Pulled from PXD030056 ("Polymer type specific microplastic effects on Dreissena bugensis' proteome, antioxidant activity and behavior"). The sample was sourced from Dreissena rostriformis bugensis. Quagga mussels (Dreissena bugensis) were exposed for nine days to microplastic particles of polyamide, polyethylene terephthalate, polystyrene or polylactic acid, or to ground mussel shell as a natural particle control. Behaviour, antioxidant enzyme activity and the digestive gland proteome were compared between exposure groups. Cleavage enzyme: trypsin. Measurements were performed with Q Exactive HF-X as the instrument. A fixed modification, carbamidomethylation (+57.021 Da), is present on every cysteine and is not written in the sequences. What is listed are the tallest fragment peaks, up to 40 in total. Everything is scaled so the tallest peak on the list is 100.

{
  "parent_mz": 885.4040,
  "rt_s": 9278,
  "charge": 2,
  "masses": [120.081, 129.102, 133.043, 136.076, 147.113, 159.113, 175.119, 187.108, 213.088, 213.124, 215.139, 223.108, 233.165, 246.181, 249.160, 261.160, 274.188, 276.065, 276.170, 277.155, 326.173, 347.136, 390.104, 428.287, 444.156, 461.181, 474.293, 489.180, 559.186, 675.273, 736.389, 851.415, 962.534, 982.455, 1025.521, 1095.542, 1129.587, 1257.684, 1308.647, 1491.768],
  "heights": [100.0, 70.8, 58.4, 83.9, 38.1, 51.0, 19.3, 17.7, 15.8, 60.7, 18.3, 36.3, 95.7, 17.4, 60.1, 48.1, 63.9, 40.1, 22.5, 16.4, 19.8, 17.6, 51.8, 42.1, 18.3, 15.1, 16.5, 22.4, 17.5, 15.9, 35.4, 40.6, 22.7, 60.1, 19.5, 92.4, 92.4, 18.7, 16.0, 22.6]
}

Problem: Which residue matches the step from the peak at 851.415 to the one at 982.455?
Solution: gap=131.040; residue=methionine (M); residue mass=131.040

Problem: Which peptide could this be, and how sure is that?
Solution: {"SVCDNVLMDFDDLVK": 0.99}

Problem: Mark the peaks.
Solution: 147.113 (y1 +K), 246.181 (y2 +V), 474.293 (y4 +DL), 736.389 (y6 +FD), 851.415 (y7 +D), 982.455 (y8 +M), 1095.542 (y9 +L), 1308.647 (y11 +NV), 187.108 (b2 +SV), 347.136 (b3 +C), 675.273 (b6 +DNV), 129.102 (y1-H2O), 444.156 (b4-H2O), 559.186 (b5-NH3), 159.113 (a2), 489.180 (int. VCDN), 120.081 (Imm-F), 133.043 (Imm-C(cam))

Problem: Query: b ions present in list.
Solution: b2, b3 and b6.

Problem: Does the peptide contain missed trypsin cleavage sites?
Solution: Missed cleavages: none.